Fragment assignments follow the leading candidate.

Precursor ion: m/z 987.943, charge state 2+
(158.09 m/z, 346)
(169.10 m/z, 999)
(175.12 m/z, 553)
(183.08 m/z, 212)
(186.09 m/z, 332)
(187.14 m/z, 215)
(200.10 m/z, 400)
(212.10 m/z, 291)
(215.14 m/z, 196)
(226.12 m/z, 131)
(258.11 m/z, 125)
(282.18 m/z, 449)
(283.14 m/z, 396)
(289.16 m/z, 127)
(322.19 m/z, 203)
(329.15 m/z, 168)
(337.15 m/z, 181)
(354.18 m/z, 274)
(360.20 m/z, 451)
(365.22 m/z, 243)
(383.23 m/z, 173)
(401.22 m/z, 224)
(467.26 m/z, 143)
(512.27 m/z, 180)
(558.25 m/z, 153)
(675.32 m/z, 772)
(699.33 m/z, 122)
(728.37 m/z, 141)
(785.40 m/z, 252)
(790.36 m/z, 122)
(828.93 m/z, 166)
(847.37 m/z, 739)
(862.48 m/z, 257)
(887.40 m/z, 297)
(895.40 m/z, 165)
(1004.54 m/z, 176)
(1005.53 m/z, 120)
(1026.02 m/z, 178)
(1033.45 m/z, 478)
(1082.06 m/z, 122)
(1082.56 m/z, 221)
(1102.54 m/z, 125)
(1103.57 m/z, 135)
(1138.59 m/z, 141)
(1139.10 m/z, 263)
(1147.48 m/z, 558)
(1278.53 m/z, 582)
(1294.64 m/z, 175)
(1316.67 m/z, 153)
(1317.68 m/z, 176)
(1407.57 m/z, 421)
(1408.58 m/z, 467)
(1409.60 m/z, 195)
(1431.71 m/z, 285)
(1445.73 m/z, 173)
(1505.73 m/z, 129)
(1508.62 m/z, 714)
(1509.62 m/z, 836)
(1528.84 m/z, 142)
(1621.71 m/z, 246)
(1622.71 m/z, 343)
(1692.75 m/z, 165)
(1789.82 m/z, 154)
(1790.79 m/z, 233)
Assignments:
y1 175.12
y3 360.20
y5 675.32
y7 847.37
y8 1033.45
y9 1147.48
y10 1278.53
y11 1407.57
y12 1508.62
y13 1621.71
y14 1692.75
y15 1789.82
y15^2 895.40
b2 186.09
b3 283.14
b4 354.18
b5 467.26
b4-NH3 337.15
a2 158.09
internal AP 169.10
internal LT-CO 187.14
internal LT 215.14
internal PAL 282.18
internal PALT 383.23
internal PALTE 512.27
y11 isotope 1408.58
y12 isotope 1509.62
y13 isotope 1622.71
Leading candidate: NAPALTEMNWGDWEGQR
Assignment confidence: 0.99
PTMs: none; Elemental formula: C85H123N25O28S; Theoretical neutral mass: 1973.8690 Da

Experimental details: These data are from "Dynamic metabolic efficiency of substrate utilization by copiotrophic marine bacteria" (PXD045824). Organisms in this study: Alteromonas macleodii and Ruegeria pomeroyi DSS-3. Sample conditions: strain: DSS-3; material: cells; medium: glucose + acetate. enzyme=trypsin. Run on Orbitrap Fusion.